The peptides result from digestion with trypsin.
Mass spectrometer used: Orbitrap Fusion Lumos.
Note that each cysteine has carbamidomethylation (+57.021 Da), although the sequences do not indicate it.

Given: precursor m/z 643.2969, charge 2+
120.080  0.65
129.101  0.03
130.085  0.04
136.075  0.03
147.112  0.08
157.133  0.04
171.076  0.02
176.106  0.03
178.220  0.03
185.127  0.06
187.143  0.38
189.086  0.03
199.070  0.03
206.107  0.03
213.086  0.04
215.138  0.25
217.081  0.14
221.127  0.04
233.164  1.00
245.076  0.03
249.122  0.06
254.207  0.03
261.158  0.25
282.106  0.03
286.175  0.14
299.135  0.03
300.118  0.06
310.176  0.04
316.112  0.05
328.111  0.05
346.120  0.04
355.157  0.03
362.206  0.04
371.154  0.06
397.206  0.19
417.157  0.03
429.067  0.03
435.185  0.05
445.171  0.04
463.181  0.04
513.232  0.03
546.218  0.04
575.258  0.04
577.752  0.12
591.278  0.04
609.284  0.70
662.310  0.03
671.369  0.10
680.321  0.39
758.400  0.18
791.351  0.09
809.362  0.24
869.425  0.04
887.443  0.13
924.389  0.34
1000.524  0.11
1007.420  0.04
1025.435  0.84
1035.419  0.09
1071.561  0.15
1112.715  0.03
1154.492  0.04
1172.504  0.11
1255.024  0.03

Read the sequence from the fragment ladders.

At charge 2+, a precursor m/z of 643.2969 gives a neutral mass of 1284.579 Da.

y series, read from the C-terminus, starting from water plus a proton (19.018):
y1 147.112: +128.094 = K
y2 310.176: +163.064 = Y
y3 397.206: +87.030 = S
y5 609.284: +212.078 = a gap that could be D + P
y6 680.321: +71.037 = A
y7 809.362: +129.041 = E
y8 924.389: +115.027 = D
y9 1025.435: +101.046 = T
y10 1172.504: +147.069 = F
Interval from the last y ion to the full peptide (MH+): 113.08 = L/I

Series: b; read from: N-terminus; start: a proton (1.007):
b2 261.158: +260.151 = a gap that could be F + L/I
b3 362.206: +101.048 = T

That gives LFTDEA<212.078>SYK; these steps do not settle the rest. Any L could be I.

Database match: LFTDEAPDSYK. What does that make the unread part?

Gap 212.078 -> PD (212.080)
Whole peptide: calculated 1284.587 Da, measured 1284.579.

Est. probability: 0.99
Fragment assignments: a2 233.16, y9 1025.44, y5 609.28, Imm-F 120.08, y6 680.32, y8 924.39, b2 261.16, y7 809.36, y3 397.21, TD internal 217.08, y10-H2O++ 577.75, y10 1172.50, y7-H2O 791.35, y1 147.11, APDS internal 371.15, FT internal 249.12, PDS internal 300.12, TDE-H2O internal 328.11, DEA internal 316.11, PDSY internal 463.18, TDE internal 346.12, y9-H2O 1007.42, y1-NH3 130.09, FT-CO internal 221.13, y2 310.18, b3 362.21, y10-H2O 1154.49, y5-H2O 591.28, PD internal 213.09, TD-CO internal 189.09, y6-H2O 662.31, PDS-H2O internal 282.11, TD-H2O internal 199.07, TDEA internal 417.16, y1-H2O 129.10, Imm-Y 136.08, DE internal 245.08